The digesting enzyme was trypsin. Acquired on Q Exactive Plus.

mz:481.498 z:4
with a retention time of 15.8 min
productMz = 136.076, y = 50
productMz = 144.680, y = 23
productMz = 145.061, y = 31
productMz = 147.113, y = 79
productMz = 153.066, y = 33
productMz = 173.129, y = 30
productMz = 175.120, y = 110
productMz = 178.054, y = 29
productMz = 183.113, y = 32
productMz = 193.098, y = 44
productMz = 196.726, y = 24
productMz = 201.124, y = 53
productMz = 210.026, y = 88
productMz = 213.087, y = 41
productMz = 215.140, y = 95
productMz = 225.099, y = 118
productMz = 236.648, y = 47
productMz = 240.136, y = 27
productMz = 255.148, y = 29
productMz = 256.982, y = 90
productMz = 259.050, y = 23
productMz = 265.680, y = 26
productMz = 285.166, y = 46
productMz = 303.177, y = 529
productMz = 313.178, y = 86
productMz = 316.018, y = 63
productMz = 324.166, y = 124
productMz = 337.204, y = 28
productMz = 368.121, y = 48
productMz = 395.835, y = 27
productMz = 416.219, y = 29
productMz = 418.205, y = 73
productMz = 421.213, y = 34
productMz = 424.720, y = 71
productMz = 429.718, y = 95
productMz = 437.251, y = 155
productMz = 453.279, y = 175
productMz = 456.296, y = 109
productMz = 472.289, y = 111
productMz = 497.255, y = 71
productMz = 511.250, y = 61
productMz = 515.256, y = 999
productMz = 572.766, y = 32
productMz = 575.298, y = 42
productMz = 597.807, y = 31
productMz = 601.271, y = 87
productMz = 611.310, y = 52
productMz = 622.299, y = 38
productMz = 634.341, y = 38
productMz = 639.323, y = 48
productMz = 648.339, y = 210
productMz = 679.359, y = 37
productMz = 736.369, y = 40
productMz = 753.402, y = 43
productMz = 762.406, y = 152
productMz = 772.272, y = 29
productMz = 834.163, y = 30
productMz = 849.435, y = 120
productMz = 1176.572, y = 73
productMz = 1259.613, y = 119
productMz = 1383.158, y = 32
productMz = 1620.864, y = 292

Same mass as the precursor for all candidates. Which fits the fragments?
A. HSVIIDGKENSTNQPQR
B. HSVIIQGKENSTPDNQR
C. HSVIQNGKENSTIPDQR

Selected: C, HSVIQNGKENSTIPDQR.

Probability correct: 0.99
Identified fragments: 175.120 y_1; 213.087 internal-PD; 215.140 internal-TI; 225.099 b_2; 285.166 y_2-H2O; 303.177 y_2; 324.166 b_3; 418.205 y_3; 437.251 b_4; 497.255 b_9^2; 515.256 y_4; 597.807 b_11^2; 611.310 y_5-NH3; 639.323 b_12-H2O^2; 679.359 b_6; 736.369 b_7; 753.402 b_14^2; 1176.572 b_11-H2O